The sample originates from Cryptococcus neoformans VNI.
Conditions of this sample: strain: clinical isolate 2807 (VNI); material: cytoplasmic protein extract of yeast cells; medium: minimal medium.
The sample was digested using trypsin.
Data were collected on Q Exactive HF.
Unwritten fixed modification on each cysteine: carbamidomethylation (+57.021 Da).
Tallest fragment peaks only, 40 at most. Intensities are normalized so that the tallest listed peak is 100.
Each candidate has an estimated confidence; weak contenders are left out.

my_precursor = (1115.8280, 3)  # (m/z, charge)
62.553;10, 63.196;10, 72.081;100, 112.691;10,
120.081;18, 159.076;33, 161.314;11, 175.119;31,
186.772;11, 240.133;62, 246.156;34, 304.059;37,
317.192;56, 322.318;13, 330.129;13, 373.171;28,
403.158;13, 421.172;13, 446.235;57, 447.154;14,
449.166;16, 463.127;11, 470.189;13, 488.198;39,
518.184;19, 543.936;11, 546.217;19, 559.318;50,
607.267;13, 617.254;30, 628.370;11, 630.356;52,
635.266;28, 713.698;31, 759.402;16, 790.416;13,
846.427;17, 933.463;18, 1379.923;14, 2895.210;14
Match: ASVDDFPFCCHLVSDEYEQLSSEALEAAR
Est. probability: 90%
PTMs: only the fixed ones; Elemental formula: C143H213N37O52S2; Matched intensity: 73%; Source protein: Large subunit ribosomal protein L10-like (CNAG_03739, J9VKV8); Neutral mass: 3344.462 Da; Residues whose order the peaks leave open: A1-S2, V3-D4, P7-L20
Annotated peaks: 175.12 y1, 246.16 y2, 317.19 y3, 446.24 y4, 559.32 y5, 630.36 y6, 759.40 y7, 846.43 y8, 933.46 y9, 159.08 b2, 373.17 b4, 488.20 b5, 635.27 b6, 240.13 b3-H2O, 470.19 b5-H2O, 617.25 b6-H2O, 607.27 a6, 330.13 int(VDD), 403.16 int(YEQ-H2O), 421.17 int(YEQ), 72.08 Imm-V, 120.08 Imm-F